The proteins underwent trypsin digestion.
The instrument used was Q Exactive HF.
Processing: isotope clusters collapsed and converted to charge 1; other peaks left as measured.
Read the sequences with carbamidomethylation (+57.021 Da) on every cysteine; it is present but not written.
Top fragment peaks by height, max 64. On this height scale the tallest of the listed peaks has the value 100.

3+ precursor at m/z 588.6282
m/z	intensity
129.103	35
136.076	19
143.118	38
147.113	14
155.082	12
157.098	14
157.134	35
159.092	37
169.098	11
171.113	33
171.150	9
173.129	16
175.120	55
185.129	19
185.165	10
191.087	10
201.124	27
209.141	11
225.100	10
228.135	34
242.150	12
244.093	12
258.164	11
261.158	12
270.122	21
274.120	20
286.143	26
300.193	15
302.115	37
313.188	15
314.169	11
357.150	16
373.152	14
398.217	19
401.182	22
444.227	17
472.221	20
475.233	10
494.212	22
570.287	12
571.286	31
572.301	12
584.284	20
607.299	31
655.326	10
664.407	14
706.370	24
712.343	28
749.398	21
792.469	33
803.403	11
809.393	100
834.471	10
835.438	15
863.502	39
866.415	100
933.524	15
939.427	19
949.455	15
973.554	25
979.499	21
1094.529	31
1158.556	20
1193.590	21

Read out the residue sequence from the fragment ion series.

With a charge of 3+, the precursor at m/z 588.6282 amounts to 1762.863 Da as a neutral molecule.

y ions read from the C-terminal end; the starting point is water plus a proton (19.018):
y1 147.113: +128.095 = K
y(n) 261.158: +114.045 = possibly N, or G + G
y(n) 398.217: +137.059 = H
y(n) 584.284: +186.067 = possibly W, or A + D, or E + G
y(n) 655.326: +71.042 = A
y(n) 712.343: +57.017 = G
y(n) 809.393: +97.050 = P
y(n) 866.415: +57.022 = G
y(n) 979.499: +113.084 = L/I
y(n) 1094.529: +115.030 = D
y(n) 1193.590: +99.061 = V
Final y -> MH+: 570.28 = a gap (residues unknown)

b ions: N-terminus first, starting mass one proton (1.007):
b2 171.113: +170.106 = possibly A + V, or G + L/I
b3 286.143: +115.030 = D
b4 472.221: +186.078 = W
b5 571.286: +99.065 = V

So far the sequence reads [170.106 Da]DWVVDLGPGA[186.067 Da]H[114.045 Da]K, with masses in place of the unread parts. Read L as L or I.

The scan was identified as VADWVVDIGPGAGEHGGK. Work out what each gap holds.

170.106 = VA (calculated 170.106)
186.067 = GE (calculated 186.064)
114.045 = GG (calculated 114.043)
Its calculated mass is 1762.864 Da, and the precursor gives 1762.863.

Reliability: very strong
Ion assignments: 129.103 = y1-H2O | 143.118 = a2 | 147.113 = y1 | 159.092 = W immonium | 171.113 = b2 | 261.158 = y3 | 286.143 = b3 | 373.152 = internal ADW | 398.217 = y4 | 401.182 = internal DWV | 444.227 = a4 | 472.221 = b4 | 571.286 = b5 | 584.284 = y6 | 655.326 = y7 | 712.343 = y8 | 809.393 = y9 | 866.415 = y10 | 979.499 = y11 | 1094.529 = y12 | 1193.590 = y13